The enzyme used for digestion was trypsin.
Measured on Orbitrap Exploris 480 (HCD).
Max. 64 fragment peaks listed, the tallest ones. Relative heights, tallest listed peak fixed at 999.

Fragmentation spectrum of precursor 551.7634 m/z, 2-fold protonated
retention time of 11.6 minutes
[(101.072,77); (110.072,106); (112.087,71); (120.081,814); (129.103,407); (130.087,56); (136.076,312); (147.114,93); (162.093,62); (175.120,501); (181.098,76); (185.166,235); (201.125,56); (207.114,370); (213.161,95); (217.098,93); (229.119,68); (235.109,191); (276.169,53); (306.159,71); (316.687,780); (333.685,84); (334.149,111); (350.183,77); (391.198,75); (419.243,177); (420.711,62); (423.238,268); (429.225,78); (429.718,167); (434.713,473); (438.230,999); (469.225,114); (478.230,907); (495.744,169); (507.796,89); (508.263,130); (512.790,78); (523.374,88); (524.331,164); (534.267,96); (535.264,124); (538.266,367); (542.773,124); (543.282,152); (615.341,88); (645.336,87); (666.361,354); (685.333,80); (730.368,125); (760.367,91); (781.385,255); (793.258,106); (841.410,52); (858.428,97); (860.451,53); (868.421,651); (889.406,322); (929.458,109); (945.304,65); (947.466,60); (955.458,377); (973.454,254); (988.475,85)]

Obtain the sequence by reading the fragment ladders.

A neutral mass of 1101.512 Da follows from the precursor at m/z 551.7634 with charge 2+.

y series, read from the C-terminus, beginning at water plus a proton (19.018):
y1 175.120: +156.102 = R
y2 276.169: +101.049 = T
y3 423.238: +147.069 = F
y4 538.266: +115.028 = D
y5 666.361: +128.095 = K
y6 781.385: +115.024 = D
y7 868.421: +87.036 = S
y8 955.458: +87.037 = S
From the end of the y ladder to the whole peptide (MH+): 147.06 = F

The matching sequence is FSSDKDFTR, which has a calculated mass of 1101.509 Da.

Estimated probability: 0.99
Interpreted peaks: y8^2 = 478.230; immonium F = 120.081; y7 = 868.421; y1 = 175.120; y7^2 = 434.713; y8 = 955.458; a2 = 207.114; y4 = 538.266; y5 = 666.361; y3 = 423.238; y6 = 781.385; b2 = 235.109; y8-H2O^2 = 469.225; b2-H2O = 217.098; y5^2 = 333.685; y6^2 = 391.198; immonium R-NH3 = 112.087; y2 = 276.169